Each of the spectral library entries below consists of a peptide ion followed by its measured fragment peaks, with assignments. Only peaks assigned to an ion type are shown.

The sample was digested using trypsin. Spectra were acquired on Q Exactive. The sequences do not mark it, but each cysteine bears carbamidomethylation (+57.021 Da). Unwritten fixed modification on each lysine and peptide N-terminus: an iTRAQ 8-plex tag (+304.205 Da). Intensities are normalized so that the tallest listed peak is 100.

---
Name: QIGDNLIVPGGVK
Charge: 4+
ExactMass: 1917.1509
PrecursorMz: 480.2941
peaks:
- mz: 212.102
  intensity: 25
  annotation: "int PGG"
- mz: 305.208
  intensity: 18
  annotation: "tag ion"
- mz: 381.244
  intensity: 27
  annotation: "y5^2+"
- mz: 400.182
  intensity: 13
  annotation: "int IGDN"
- mz: 433.266
  intensity: 74
  annotation: "b1"
- mz: 451.314
  intensity: 100
  annotation: "y1"
- mz: 546.348
  intensity: 16
  annotation: "b2"
- mz: 603.371
  intensity: 12
  annotation: "b3"
- mz: 664.426
  intensity: 21
  annotation: "y4"
- mz: 718.396
  intensity: 16
  annotation: "b4"
- mz: 761.478
  intensity: 20
  annotation: "y5"
- mz: 832.442
  intensity: 43
  annotation: "b5"
- mz: 945.525
  intensity: 22
  annotation: "b6"
Confidence: 99%

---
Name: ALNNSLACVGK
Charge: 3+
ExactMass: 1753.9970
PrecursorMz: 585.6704
peaks:
- mz: 133.043
  intensity: 21
  annotation: "Imm-C(cam)"
- mz: 305.208
  intensity: 21
  annotation: "tag ion"
- mz: 376.244
  intensity: 42
  annotation: "b1"
- mz: 451.316
  intensity: 27
  annotation: "y1"
- mz: 489.329
  intensity: 24
  annotation: "b2"
- mz: 508.335
  intensity: 100
  annotation: "y2"
- mz: 603.370
  intensity: 23
  annotation: "b3"
- mz: 607.401
  intensity: 38
  annotation: "y3"
- mz: 717.416
  intensity: 24
  annotation: "b4"
- mz: 767.429
  intensity: 18
  annotation: "y4"
- mz: 786.439
  intensity: 30
  annotation: "b5-18"
- mz: 804.443
  intensity: 30
  annotation: "b5"
- mz: 838.469
  intensity: 13
  annotation: "y5"
- mz: 917.526
  intensity: 14
  annotation: "b6"
- mz: 988.557
  intensity: 18
  annotation: "b7"
Confidence: 99%